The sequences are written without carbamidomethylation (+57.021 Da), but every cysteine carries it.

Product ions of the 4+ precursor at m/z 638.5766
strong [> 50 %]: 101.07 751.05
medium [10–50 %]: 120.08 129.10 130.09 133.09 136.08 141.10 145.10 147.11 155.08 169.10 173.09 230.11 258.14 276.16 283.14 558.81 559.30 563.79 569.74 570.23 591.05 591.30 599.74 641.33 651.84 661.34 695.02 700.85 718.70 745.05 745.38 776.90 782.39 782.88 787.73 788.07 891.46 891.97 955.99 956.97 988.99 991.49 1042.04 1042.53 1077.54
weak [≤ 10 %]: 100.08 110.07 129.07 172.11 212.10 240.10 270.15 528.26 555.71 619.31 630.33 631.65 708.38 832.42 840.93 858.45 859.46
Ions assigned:
y20+++ 751.05
imm(Q) 101.07
b2-H2O 155.08
b3-H2O 283.14
y18+++ 695.02
y1-H2O 129.10
internal PA 169.10
y1 147.11
a2 145.10
y9++ 558.81
internal PA-CO 141.10
b2 173.09
y2 276.16
y15++ isotope 891.97
y16++ 955.99
y11++ 651.84
y18++ 1042.04
y13++ 776.90
y17+++ 661.34
y15++ 891.46
y19+++ 718.70
b7 641.33
y2-H2O 258.14
y17++ 991.49
y1-NH3 130.09
y19++ 1077.54
b15++ 782.39
internal TQ 230.11
internal TQ-H2O 212.10
imm(H) 110.07
internal PAT 270.15
y12++ 708.38
y14-NH3++ 832.42
y14++ 840.93
Potential peptides:
  ATQPATAETQHIADQVRSQLEEK: high, 99%
PTMs: none
Elemental formula: C106H175N33O40
Monoisotopic mass: 2550.2674 Da
Precursor mass error: +3.9 ppm
Share of listed intensity explained: 59%
Protein's organism: Homo sapiens
Observed mass: 2550.277 Da
Order not shown by the fragments: A1-T2, A13-D14, V16-E21

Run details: Material from Homo sapiens was analysed. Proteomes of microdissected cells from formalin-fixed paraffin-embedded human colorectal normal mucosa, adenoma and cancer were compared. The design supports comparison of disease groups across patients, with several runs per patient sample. Recorded for this sample: material: colorectal tissue, microdissected cells (FFPE); clinical group: adenoma. Note that fragmentation was by HCD.